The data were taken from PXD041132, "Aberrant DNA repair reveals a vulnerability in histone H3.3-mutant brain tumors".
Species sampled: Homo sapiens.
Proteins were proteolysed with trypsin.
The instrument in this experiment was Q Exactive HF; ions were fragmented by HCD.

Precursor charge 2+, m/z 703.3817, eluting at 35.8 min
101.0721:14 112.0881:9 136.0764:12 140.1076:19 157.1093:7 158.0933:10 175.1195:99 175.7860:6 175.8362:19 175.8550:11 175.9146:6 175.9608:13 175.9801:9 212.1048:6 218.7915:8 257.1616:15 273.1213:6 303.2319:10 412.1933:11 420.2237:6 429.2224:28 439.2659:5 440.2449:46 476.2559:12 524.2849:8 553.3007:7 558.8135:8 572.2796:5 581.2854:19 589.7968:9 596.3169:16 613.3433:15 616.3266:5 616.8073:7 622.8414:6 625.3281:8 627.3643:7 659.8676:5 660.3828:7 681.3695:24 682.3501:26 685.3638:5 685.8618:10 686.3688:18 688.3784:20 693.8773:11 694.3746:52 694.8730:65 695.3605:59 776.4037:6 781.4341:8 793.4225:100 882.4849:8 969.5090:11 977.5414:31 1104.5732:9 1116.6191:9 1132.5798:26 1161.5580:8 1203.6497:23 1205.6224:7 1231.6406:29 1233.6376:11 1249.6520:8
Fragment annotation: {"175.1195": "y_1", "524.2849": "y_4", "625.3281": "y_5", "793.4225": "y_7", "977.5414": "y_8", "659.8676": "y_11++", "273.1213": "b_3", "429.2224": "b_4", "613.3433": "b_5", "781.4341": "b_7", "882.4849": "b_8", "969.5090": "b_9", "1132.5798": "b_10", "1231.6406": "b_11", "616.3266": "b_11++", "157.1093": "y_1-H2O", "158.0933": "y_1-NH3", "257.1616": "y_2-NH3", "420.2237": "y_3-NH3", "776.4037": "y_7-NH3", "1116.6191": "y_9-NH3", "558.8135": "y_9-NH3++", "622.8414": "y_10-NH3++", "412.1933": "b_4-NH3", "596.3169": "b_5-NH3", "476.2559": "b_9-H2O++", "1203.6497": "a_11", "694.3746": "precursor-H2O++", "694.8730": "precursor-NH3++", "101.0721": "Q immonium", "112.0881": "R-NH3 immonium", "136.0764": "Y immonium"}
Candidate sequences:
1. SGQRK(prop)PATSYVR | 90%
Modified residues: propionylation on K5; Chemical formula: C60H100N20O19; Theoretical neutral mass: 1404.7474 Da; Precursor mass error: +1.1 ppm; Bonds covered: 9 of 11; Source protein: Large ribosomal subunit protein eL28 (RPL28, P46779)